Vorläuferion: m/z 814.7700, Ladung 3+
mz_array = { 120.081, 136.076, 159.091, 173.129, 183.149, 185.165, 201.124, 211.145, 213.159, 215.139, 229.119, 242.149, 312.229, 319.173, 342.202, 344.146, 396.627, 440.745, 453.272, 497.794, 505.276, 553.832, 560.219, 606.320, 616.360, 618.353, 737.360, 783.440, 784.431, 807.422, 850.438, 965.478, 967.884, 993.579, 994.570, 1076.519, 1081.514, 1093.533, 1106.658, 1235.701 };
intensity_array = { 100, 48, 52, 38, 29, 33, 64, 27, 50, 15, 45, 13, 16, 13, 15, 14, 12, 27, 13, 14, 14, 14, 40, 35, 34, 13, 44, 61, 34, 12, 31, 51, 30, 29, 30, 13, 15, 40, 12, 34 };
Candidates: {"TLRDPSLPLLELQDIMTSVSGR with an M+1 precursor": "strong"}
Modified residues: none
Theoretical neutral mass: 2440.2996 Da
Share of listed intensity explained: 38%
Bond coverage: 13 of 21
Species: Homo sapiens
Neutral mass: 2441.288 Da (M+1 peak)
Order taken from the database: T1-L2, R3-L7, S18-V19, S20-R22
Annotated peaks: {"b_2": 215.139, "y_3": 319.173, "b_8²⁺": 440.745, "PLLE internal": 453.272, "y_5": 505.276, "b_10²⁺": 553.832, "y_6": 606.320, "b_11²⁺": 618.353, "y_7": 737.360, "b_7": 783.440, "y_8": 850.438, "y_9": 965.478, "b_9": 993.579, "y_10-NH3": 1076.519, "y_10": 1093.533, "b_10": 1106.658, "b_11": 1235.701}

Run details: Organism of origin: Homo sapiens. Recorded for this sample: strain: RPE-1; material: cells. enzyme=trypsin. Tandem mass spectra were obtained by HCD.